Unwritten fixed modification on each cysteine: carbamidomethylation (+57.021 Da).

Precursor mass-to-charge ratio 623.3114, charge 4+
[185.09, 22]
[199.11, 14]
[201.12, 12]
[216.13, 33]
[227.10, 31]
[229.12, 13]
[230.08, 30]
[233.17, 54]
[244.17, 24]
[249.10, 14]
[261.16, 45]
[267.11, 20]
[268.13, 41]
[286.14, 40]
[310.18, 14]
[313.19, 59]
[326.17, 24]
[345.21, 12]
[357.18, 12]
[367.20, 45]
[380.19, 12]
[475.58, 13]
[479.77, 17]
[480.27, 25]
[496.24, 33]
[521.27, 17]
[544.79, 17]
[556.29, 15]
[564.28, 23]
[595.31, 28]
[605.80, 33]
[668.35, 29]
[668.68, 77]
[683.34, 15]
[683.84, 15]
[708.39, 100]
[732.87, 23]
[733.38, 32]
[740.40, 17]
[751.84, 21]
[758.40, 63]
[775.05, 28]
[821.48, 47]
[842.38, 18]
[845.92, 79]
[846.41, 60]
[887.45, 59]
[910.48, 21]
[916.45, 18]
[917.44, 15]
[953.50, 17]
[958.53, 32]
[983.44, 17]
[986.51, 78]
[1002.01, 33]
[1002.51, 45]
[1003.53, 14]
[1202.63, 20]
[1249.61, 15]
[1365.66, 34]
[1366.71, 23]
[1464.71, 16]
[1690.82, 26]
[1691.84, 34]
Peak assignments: 310.18: y2 +YK, 367.20: y3 +G, 496.24: y4 +E, 595.31: y5 +V, 708.39: y6 +L, 821.48: y7 +L, 958.53: y8 +H, 479.77: y8^2, 1202.63: y10 +DE, 1365.66: y11 +Y, 683.34: y11^2, 1464.71: y12 +V, 732.87: y12^2, 1690.82: y14 +PE, 845.92: y14^2, 564.28: y14^3, 953.50: y16^2 +SK, 1002.01: y17^2 +P, 668.35: y17^3, 357.18: b4, 268.13: internal PST-H2O, 286.14: internal PST, 313.19: internal PSK, 326.17: internal PEV, 733.38: y12^2+i, 1002.51: y17^2+i
Top candidate: APSTMPSKPEVYDEHLLVEGYK, probability 99%
Mods: none; Elemental formula: C112H172N26O36S; Error: +0.7 ppm; Intensity explained: 46%; Bond coverage: 14 of 21; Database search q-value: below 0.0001; Protein match: RNA polymerase II subunit B1 CTD phosphatase RPAP2 homolog (FUG_LOCUS18810, A0A2H3GPU0); Position in protein: 236-257; Neutral mass: 2489.216 Da

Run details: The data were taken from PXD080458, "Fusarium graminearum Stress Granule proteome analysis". This one is from Fusarium graminearum. Recorded for this sample: extract: stress granule-enriched fraction. Enzyme used for proteolysis: trypsin. MS instrument: Q Exactive.